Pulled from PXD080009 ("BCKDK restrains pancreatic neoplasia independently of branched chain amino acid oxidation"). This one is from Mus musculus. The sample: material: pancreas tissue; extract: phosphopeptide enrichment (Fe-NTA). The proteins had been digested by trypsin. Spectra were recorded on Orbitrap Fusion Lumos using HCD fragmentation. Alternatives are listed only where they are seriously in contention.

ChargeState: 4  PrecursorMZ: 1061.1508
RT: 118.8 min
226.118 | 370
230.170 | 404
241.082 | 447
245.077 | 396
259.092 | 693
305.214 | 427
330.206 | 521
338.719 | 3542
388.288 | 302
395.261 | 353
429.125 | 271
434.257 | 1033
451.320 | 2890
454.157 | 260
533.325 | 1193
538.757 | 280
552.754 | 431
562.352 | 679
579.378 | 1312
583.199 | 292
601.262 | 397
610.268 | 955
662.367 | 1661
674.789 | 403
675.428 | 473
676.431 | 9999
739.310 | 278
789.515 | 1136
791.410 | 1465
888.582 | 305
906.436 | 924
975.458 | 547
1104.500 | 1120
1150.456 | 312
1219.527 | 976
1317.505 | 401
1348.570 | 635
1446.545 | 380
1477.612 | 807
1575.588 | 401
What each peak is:
ion	m/z
PQ internal	226.12
EE-H2O internal	241.08
ED internal	245.08
EE internal	259.09
intact tag	305.21
y3-NH3++	330.21
y3++	338.72
y4++	395.26
b1+	434.26
y1+	451.32
b2+	533.33
y2-NH3+	562.35
y2+	579.38
b3+	662.37
y3+	676.43
y4+	789.52
b4+	791.41
y5+	888.58
b5+	906.44
b6-H3PO4+	975.46
b7-H3PO4+	1104.50
b8-H3PO4+	1219.53
b8+	1317.51
b9-H3PO4+	1348.57
b9+	1446.55
b10-H3PO4+	1477.61
b10+	1575.59
Peptide call: (+304.21)-EVEEDS(+79.97)EDEEMS(+79.97)EDEDDS(+79.97)S(+79.97)GEEEVVIPQK(+304.21)
Reliability: very strong
Molecular formula: C147[13C]14H255N33[15N]4O85P4S
Theoretical neutral mass: 4240.5791 Da
Error: -1.2 ppm
Bond coverage: 13 of 28
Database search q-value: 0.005
Source protein: Nucleolin (Ncl, P09405)
Measured neutral mass: 4240.574 Da